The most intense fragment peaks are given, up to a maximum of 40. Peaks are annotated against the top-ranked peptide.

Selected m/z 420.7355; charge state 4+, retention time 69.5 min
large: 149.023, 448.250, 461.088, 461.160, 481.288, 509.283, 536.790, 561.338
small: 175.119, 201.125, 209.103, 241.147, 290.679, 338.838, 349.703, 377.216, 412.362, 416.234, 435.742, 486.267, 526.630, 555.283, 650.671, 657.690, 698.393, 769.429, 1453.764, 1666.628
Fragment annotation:
- y1, 175.119
- internal VT, 201.125
- internal AH, 209.103
- y6++, 349.703
- y3, 377.216
- precursor-H2O++++, 416.234
- y8++, 435.742
- y4, 448.250
- a5, 481.288
- y9++, 486.267
- b5, 509.283
- y10++, 536.790
- y5, 561.338
- y6, 698.393
- y7, 769.429
Assignment: PRPSAVTTTAHLATTR, probability 99%
Calculated monoisotopic mass: 1678.9115 Da
Intensity explained: 66%
Source protein: Three-prime repair exonuclease 1 (TREX1, Q9NSU2)
Position in protein: 243-258
Protein's organism: Homo sapiens
Observed mass: 1678.913 Da

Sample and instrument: Source organism: Homo sapiens. Sample details: strain: U2OS; material: whole cell lysate; method: SILAC (light vs heavy arginine), Q Exactive Top10 DDA. The digest was prepared with trypsin. Method used for fragmentation: HCD.